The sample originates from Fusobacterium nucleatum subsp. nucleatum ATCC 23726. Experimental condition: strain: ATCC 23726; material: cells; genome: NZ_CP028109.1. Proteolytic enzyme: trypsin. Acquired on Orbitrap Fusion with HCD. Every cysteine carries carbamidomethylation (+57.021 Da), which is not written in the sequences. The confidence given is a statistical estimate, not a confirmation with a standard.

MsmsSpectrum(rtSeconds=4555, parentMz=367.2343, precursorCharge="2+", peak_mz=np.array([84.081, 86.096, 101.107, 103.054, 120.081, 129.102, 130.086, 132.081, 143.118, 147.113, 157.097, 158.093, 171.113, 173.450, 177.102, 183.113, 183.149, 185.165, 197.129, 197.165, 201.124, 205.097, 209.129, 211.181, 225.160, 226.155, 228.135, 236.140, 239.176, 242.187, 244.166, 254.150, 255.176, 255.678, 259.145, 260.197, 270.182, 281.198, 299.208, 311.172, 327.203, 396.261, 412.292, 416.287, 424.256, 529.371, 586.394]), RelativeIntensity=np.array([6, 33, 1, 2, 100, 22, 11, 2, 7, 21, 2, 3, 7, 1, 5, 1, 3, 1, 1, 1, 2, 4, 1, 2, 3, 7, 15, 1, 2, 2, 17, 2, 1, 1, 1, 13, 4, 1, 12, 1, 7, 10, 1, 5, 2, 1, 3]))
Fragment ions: y_1 +K = 147.113 | y_2 +I = 260.197 | y_4 +GV = 416.287 | y_5 +L = 529.371 | y_6 +G = 586.394 | b_2 +FG = 205.097 | y_1-H2O = 129.102 | y_1-NH3 = 130.086 | y_2-H2O = 242.187 | a_2 = 177.102 | internal GL-CO = 143.118 | internal GV = 157.097 | internal GL = 171.113 | internal GLG = 228.135 | internal LGV = 270.182 | internal GLGV = 327.203 | imm. K-NH3 = 84.081 | imm. L/I = 86.096 | imm. K = 101.107 | imm. F = 120.081
Match: FGLGVIK - 99%
Chemical formula: C36H60N8O8
Calculated mass: 732.4534 Da
Cleavages seen: 5 of 6
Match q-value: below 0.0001
Source protein: DNA 3'-5' helicase (pcrA, D5RAK1)
Residues: 702-708
Taxon: Fusobacterium nucleatum
Neutral mass: 732.454 Da
Residues the ladder does not order: G4-V5